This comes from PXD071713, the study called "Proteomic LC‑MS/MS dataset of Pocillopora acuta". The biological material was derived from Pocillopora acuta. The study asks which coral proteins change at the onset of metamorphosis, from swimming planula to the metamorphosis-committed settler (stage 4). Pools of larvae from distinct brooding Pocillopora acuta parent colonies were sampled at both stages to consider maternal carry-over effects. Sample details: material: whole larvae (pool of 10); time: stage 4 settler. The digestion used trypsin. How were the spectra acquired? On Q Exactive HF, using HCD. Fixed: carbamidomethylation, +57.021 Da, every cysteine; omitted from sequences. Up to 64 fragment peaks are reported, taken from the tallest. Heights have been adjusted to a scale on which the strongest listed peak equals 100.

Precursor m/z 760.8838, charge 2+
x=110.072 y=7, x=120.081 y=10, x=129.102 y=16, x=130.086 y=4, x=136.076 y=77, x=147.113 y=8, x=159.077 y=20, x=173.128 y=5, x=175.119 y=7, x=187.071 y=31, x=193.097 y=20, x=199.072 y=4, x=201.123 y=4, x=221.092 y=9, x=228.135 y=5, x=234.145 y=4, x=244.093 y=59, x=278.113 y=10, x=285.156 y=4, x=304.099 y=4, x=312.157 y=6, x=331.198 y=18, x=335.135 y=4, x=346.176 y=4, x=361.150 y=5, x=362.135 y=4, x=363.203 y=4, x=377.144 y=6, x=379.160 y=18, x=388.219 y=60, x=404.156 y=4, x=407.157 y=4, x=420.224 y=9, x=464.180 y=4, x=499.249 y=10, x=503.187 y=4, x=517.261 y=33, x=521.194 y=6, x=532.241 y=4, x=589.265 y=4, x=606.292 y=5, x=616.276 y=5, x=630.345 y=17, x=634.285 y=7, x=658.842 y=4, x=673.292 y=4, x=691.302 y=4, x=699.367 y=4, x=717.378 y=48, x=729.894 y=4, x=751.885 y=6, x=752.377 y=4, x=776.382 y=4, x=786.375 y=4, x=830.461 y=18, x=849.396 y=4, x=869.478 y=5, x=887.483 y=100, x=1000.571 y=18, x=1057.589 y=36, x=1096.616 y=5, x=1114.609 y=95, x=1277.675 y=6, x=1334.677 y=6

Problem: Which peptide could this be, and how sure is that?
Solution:
1. DAGYGGLGLSIEGPSK [near certain, 99%]

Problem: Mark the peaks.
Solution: 887.483 y(9), 1114.609 y(12), 136.076 imm. Y, 388.219 y(4), 244.093 b(3), 717.378 y(7), 1057.589 y(11), 517.261 y(5), 187.071 b(2), 159.077 a(2), 193.097 int. GY-CO, 331.198 y(3), 379.160 a(4), 830.461 y(8), 1000.571 y(10), 630.345 y(6), 129.102 y(1)-H2O, 499.249 y(5)-H2O, 278.113 int. GYG, 221.092 int. GY, 147.113 y(1), 634.285 b(7), 1277.675 y(13), 521.194 b(6), 751.885 p-H2O++, 173.128 int. LS-CO, 616.276 b(7)-H2O, 228.135 int. GGL, 606.292 a(7), 869.478 y(9)-H2O, 464.180 b(5), 201.123 int. LS, 407.157 b(4), 673.292 b(8)-H2O, 699.367 y(7)-H2O, 691.302 b(8), 752.377 p-NH3++, 658.842 y(14)-H2O++, 130.086 y(1)-NH3, 335.135 int. GYGG, 234.145 y(2), 285.156 int. GGLG, 786.375 b(9)-H2O, 503.187 b(6)-H2O

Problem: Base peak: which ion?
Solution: mz=887.483; ion=y(9); description=the last 9 residues (GLSIEGPSK), charge 1+

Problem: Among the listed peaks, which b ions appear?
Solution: b2, b3, b4, b5, b6, b7 and b8.

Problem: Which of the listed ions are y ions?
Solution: y1, y2, y3, y4, y5, y6, y7, y8, y9, y10, y11, y12 and y13.

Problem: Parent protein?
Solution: Calponin-homology (CH) domain-containing protein (pdam_00020414, A0A3M6UWJ8, Pocillopora damicornis), residues 2550 to 2565; the same sequence is also encoded elsewhere (other genes: 1).